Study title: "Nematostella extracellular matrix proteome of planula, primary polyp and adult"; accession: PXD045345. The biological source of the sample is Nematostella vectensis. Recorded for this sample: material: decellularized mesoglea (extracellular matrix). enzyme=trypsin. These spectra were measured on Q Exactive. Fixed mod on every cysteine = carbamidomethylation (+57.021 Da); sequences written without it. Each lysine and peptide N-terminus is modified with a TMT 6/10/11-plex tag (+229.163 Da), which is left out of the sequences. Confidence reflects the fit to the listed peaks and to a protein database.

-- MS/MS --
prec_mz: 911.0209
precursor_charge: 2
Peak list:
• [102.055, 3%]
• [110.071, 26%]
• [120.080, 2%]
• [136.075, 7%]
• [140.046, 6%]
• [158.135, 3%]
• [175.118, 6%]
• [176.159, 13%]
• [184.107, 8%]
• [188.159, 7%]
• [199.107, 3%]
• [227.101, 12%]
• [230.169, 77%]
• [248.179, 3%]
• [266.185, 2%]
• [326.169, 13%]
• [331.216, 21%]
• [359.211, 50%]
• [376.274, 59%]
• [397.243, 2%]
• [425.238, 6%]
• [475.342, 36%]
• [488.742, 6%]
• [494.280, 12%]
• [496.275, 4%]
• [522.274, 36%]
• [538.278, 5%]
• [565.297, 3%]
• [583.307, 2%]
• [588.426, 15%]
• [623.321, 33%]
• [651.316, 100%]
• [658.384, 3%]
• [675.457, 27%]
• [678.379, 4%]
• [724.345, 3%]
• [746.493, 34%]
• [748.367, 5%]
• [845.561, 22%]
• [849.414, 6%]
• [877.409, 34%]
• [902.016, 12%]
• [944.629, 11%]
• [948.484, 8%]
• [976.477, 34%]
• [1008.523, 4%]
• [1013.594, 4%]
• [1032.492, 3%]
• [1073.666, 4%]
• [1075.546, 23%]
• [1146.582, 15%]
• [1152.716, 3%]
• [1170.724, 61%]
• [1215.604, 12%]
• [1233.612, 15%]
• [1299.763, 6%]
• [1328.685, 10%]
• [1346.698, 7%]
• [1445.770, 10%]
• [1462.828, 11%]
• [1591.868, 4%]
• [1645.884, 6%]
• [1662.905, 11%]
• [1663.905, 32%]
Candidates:
#1 EYEPEVVASIVK: 0.99
Monoisotopic mass: 1820.0337 Da | Matched intensity: 84% | Bond coverage: 11 of 11 | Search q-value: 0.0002 | Measured neutral mass: 1820.027 Da
Peak assignments: 102.055 E immonium, 136.075 Y immonium, 199.107 int(EP-CO), 227.101 int(EP), 230.169 intact tag, 326.169 int(PEV), 331.216 a1, 359.211 b1, 376.274 y1, 425.238 int(PEVV), 475.342 y2, 494.280 a2, 496.275 int(PEVVA), 522.274 b2, 583.307 int(PEVVAS), 588.426 y3, 623.321 a3, 651.316 b3, 675.457 y4, 746.493 y5, 748.367 b4, 845.561 y6, 849.414 a5, 877.409 b5, 902.016 parent-H2O++, 944.629 y7, 948.484 a6, 976.477 b6, 1073.666 y8, 1075.546 b7, 1146.582 b8, 1152.716 y9-H2O, 1170.724 y9, 1215.604 b9-H2O, 1233.612 b9, 1299.763 y10, 1328.685 b10-H2O, 1346.698 b10, 1445.770 b11, 1462.828 y11